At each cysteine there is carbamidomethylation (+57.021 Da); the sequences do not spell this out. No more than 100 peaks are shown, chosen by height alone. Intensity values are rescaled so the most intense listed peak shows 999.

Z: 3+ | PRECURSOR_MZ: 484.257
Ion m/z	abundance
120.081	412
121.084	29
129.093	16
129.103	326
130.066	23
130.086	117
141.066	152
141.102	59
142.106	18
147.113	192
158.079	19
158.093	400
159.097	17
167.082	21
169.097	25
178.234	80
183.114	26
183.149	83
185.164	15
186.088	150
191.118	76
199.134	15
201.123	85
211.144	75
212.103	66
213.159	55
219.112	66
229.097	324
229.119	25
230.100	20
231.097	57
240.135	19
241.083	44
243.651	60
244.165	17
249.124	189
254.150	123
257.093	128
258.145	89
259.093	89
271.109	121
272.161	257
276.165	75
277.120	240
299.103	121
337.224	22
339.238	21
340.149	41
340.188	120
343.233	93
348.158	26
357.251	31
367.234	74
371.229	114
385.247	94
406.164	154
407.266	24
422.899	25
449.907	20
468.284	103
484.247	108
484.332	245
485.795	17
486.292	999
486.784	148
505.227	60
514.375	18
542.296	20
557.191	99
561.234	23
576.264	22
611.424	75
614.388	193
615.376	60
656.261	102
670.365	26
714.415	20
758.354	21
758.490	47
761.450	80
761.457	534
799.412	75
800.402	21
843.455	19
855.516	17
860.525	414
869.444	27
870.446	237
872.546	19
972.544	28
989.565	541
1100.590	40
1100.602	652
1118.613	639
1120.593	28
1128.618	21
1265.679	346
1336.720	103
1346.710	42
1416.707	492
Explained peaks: 147.11 -> y1, 486.29 -> y4, 243.65 -> y4^2, 614.39 -> y5, 761.46 -> y6, 860.53 -> y7, 989.57 -> y8, 1118.61 -> y9, 1265.68 -> y10, 1336.72 -> y11, 186.09 -> b2, 129.10 -> y1-18, 130.09 -> y1-17, 258.15 -> y2-18, 130.07 -> y2-17^2, 371.23 -> y3-18, 468.28 -> y4-18, 972.54 -> y8-17, 1100.60 -> y9-18, 158.09 -> a2, 183.15 -> int(PL-28), 191.12 -> int(AF-28), 201.12 -> int(EV-28), 211.14 -> int(PL), 219.11 -> int(AF), 229.12 -> int(EV), 231.10 -> int(EE-28), 241.08 -> int(EE-18), 249.12 -> int(FE-28), 259.09 -> int(EE), 277.12 -> int(FE), 339.24 -> int(KPL), 340.19 -> int(PLE), 348.16 -> int(AFE), 406.16 -> int(FEE), 505.23 -> int(FEEV), 120.08 -> immonium F, 121.08 -> immonium F isotope, 159.10 -> a2 isotope
Peptide: NAFEEVFKPLEK
Estimated probability: 99%
Molecular formula: C68H103N15O20
Explained intensity: 64%
Bonds covered: 9 of 11
Species: Trichoplusia ni
Observed mass: 1449.749 Da

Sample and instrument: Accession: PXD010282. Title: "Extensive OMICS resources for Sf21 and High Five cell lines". The study's record names Spodoptera frugiperda and Trichoplusia ni. Sample details: strain: High Five; material: cells; extract: tryptic peptides, high pH reversed-phase prefractionated; method: MaxQuant Andromeda peak list, HCD FTMS. Digestion of the proteins employed trypsin. Fragment m/z values are singly charged equivalents where a charge could be assigned, and as recorded otherwise.